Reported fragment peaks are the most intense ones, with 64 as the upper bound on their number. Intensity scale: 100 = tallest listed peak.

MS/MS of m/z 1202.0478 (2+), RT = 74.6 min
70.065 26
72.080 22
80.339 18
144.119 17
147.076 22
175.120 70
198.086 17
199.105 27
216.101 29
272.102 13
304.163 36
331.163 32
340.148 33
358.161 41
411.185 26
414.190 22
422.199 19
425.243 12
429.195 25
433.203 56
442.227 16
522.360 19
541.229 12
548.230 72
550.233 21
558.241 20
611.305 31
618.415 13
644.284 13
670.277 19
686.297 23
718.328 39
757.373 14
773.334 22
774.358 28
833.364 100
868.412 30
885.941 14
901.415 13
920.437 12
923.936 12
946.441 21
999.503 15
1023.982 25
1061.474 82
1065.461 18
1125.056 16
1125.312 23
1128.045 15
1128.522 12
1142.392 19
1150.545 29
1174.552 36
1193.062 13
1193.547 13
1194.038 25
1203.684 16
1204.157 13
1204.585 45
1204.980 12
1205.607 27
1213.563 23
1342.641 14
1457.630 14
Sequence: EDLAEQSIDDLLDIDGIDEER 99%
Formula: C99H159N25O44
Precursor error: -6.7 ppm
Matched intensity: 50%
Backbone bonds with an ion: 14 of 20
Protein: Transcription termination/antitermination protein NusA (nusA, A0A7L9GL23)
Observed mass: 2402.081 Da
Stretches of unproven order: E1-L3, I8-L11, G16-I17
Peaks accounted for: 175.120 y1, 304.163 y2, 340.148 b3-18, 358.161 b3, 411.185 b4-18, 429.195 b4, 433.203 y3, 442.227 int. LAEQ, 548.230 y4, 558.241 b5, 644.284 y5-17, 686.297 b6, 718.328 y6, 773.334 b7, 833.364 y7, 868.412 b8-18, 946.441 y8, 1061.474 y9, 1128.522 y20-18^2+, 1174.552 y10, 1193.062 parent-18^2+, 1193.547 parent-17^2+, 1342.641 b12

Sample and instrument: The biological source of the sample is Pseudomonas taiwanensis. Cells sampled at OD600 0.5, 2.5 and after glucose depletion; proteins extracted from biomass and prepared for shotgun proteomics by a published protocol; LC-MS on an Agilent 6550 iFunnel Q-TOF. The sample: strain: VLB120; material: cells. For digestion, trypsin was used. The instrument used was 6550 iFunnel Q-TOF LC/MS.